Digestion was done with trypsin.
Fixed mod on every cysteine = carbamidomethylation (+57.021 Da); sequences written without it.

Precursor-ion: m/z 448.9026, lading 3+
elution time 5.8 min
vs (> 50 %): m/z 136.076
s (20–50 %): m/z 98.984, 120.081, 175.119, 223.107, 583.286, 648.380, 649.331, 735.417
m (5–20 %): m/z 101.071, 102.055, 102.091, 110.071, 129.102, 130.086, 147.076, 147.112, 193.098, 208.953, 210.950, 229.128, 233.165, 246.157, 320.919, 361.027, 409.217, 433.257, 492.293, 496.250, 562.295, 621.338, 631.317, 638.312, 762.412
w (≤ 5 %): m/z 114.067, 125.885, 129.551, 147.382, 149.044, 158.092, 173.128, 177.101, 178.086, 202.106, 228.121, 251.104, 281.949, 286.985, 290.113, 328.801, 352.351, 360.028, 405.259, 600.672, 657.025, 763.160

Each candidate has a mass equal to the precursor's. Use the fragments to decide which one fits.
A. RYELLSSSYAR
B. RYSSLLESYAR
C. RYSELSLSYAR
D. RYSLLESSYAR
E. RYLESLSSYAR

RYLESLSSYAR, labeled E.

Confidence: 0.99
What each peak is:
102.055,immonium E
136.076,immonium Y
158.092,y1-NH3
175.119,y1
223.107,int. SY-CO
229.128,y2-NH3
246.157,y2
251.104,int. SY
405.259,a3
409.217,y3
433.257,b3
496.250,y4
562.295,b4
583.286,y5
621.338,a5
631.317,b5-H2O
649.331,b5
762.412,b6